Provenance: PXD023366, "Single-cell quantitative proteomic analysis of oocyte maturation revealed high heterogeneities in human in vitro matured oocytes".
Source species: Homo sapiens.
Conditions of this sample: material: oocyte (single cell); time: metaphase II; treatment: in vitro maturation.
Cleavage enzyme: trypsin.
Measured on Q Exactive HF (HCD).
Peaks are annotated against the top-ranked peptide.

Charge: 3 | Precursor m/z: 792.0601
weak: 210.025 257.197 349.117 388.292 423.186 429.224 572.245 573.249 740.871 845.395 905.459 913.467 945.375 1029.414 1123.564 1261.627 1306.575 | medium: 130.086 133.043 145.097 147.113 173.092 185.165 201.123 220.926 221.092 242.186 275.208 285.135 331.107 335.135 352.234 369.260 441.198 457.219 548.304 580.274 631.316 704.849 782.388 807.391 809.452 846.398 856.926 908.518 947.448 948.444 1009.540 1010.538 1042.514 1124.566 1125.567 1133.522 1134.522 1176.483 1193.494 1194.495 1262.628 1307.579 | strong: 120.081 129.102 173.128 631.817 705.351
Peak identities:
  129.10 y1-H2O
  130.09 y1-NH3
  133.04 Imm-C(cam)
  147.11 y1
  173.13 a2
  201.12 b2
  548.30 y5
  807.39 y14^2+
  856.93 y15^2+
  905.46 y8
  913.47 y16^2+
  1042.51 y9
Top hit: SIC(+57.02)STLVTNENLHELDLSNSK
Posterior probability: 0.90
Mods: carbamidomethylation on C3
Theoretical neutral mass: 2373.1482 Da
Precursor error: +4.3 ppm
Matched intensity: 27%
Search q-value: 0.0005
Source protein: NACHT, LRR and PYD domains-containing protein 13 (NLRP13, Q86W25)
Precursor neutral mass: 2373.158 Da
Termini: one end was not made by the enzyme
Residues whose order the peaks leave open: S1-I2, C3-T5, T8-L12, E14-D16, L17-S20